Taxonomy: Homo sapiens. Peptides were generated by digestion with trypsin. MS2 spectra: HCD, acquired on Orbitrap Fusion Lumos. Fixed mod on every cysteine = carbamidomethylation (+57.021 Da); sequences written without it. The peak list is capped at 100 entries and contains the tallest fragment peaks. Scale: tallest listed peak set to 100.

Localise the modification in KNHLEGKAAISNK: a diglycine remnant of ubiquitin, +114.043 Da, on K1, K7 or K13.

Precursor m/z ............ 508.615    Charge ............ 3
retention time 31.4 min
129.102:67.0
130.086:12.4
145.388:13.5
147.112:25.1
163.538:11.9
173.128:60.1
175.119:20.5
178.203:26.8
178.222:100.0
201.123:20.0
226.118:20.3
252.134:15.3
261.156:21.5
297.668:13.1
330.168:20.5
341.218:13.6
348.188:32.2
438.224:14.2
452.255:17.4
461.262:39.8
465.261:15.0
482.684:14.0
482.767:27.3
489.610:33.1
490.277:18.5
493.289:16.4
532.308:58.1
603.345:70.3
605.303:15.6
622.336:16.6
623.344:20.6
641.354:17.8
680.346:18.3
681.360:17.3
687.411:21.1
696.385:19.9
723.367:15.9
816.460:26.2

Fits K7, not K1: b_4 at 493.289 and b_5 at 622.336. The assignment to K7 agrees with y_3 at 348.188, y_5 at 532.308 and y_6 at 603.345, while the assignment to K13 does not. Assigned site K7: KNHLEGK[GG]AAISNK.

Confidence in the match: very strong, 99%
Peak annotations: 129.10 (y_1-H2O), 130.09 (y_1-NH3), 147.11 (y_1), 226.12 (b_2-NH3), 261.16 (y_2), 348.19 (y_3), 493.29 (b_4), 532.31 (y_5), 603.35 (y_6), 605.30 (b_5-NH3), 622.34 (b_5), 623.34 (b_11-H2O++), 641.35 (y_11++)